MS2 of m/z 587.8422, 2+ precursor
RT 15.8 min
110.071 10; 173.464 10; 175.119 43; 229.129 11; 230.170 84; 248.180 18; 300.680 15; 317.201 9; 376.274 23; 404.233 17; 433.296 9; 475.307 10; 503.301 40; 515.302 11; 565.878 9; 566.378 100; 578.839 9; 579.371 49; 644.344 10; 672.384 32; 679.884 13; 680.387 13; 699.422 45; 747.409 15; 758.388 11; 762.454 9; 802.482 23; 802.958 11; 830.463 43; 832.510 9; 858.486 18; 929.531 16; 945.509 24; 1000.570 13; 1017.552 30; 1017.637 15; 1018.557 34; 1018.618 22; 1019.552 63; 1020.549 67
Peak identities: 175.12 is y1+, 229.13 is y2-NH3+, 230.17 is tag ion, 317.20 is b1+, 404.23 is b2+, 475.31 is a3+, 503.30 is b3+, 578.84 is p-H2O++, 672.38 is y6+, 699.42 is b5+, 830.46 is b6+, 858.49 is y8+, 929.53 is b7+, 1000.57 is b8+
Proposed sequence: (tmt)-SSVPVMVAR
Probability: 0.99
Molecular formula: C48[13C]4H92N13[15N]O14S
Calculated mass: 1173.6743 Da
Precursor mass error: -3.8 ppm
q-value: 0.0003
Source protein: Putative universal stress protein (CTHT_0042380, G0SAI2)
Organism: Chaetomium thermophilum
Residues whose order the peaks leave open: P4-V5

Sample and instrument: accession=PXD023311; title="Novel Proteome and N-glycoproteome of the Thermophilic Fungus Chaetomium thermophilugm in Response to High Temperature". The specimen is from Thermochaetoides thermophila. Recorded for this sample: strain: CGMCC 3.17990; material: mycelium; medium: CCM medium; time: 3 days growth; temperature: 30, 50 and 55 °C mixed in one TMT set; fraction: 4. Digestion: trypsin. Instrument: Q Exactive Plus (fragmentation by HCD).